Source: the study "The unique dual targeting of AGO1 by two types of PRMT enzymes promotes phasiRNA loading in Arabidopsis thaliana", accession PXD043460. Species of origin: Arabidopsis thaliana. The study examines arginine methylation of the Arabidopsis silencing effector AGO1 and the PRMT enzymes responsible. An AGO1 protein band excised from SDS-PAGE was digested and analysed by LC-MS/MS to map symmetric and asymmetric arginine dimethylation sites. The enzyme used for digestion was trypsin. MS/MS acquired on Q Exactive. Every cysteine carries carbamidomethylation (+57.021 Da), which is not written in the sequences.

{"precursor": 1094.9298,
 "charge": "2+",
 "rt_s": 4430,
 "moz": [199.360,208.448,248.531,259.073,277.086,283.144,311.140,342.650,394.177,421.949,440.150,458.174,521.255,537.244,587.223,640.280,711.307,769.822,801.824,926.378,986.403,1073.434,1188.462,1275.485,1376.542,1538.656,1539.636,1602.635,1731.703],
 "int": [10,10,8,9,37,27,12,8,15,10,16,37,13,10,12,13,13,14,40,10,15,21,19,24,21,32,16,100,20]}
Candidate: FYM[+15.9949]EPETSDSGSMASGSM[+31.9898]AR (prob. 0.75); alternatively another sequence or form (prob. 0.25)
Observed mass: 2187.845 Da
Ions assigned:
y6: 640.28
y7: 711.31
y10: 986.40
y11: 1073.43
y12: 1188.46
y13: 1275.49
y14: 1376.54
y16: 1602.64
y16^2: 801.82
y17: 1731.70
b2: 311.14
b3: 458.17
b4: 587.22
b3-CH4SO: 394.18
a2: 283.14
internal M[+15.9949]E-H2O: 259.07
internal M[+15.9949]E: 277.09
internal YM[+15.9949]E: 440.15